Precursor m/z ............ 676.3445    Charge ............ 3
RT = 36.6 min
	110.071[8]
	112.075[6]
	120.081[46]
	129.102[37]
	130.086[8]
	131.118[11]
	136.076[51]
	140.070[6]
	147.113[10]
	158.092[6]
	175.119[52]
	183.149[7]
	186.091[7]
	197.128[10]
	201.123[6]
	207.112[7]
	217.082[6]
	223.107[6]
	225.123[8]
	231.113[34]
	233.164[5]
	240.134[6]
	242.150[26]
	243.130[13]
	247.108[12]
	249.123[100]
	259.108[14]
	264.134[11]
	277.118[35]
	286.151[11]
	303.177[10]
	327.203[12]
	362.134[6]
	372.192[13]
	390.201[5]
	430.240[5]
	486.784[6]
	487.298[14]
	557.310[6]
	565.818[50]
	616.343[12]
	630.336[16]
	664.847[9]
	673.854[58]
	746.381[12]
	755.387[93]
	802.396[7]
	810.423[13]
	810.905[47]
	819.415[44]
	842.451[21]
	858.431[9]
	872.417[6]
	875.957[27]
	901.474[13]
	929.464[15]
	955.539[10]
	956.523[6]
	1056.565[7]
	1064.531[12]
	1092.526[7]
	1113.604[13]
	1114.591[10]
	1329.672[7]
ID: EFLQYSEGTLSREAIQR
Confidence: very high, 99%
Intensity explained: 71%
Order taken from the database: E1-F2, G8-T9, S11-R12, A14-I15
Matched peaks: 120.081 is imm(F); 136.076 is imm(Y); 158.092 is y1-17; 175.119 is y1; 201.123 is int(LS); 217.082 is int(SE); 242.150 is int(LQ); 249.123 is a2; 259.108 is b2-18; 277.118 is b2; 286.151 is y2-17; 303.177 is y2; 372.192 is b3-18; 390.201 is b3; 430.240 is y7^2; 486.784 is y8^2; 487.298 is y4; 565.818 is y10^2; 616.343 is y5; 630.336 is y11^2; 664.847 is y12-18^2; 673.854 is y12^2; 746.381 is y13-18^2; 755.387 is y13^2; 810.905 is y14-17^2; 819.415 is y14^2; 842.451 is y7-17; 875.957 is y15^2; 955.539 is y8-17; 1113.604 is y10-17; 1329.672 is y12-17

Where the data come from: The sample: run type: standard. The data were collected using HCD fragmentation. No biological sample was used; the peptides were synthesised.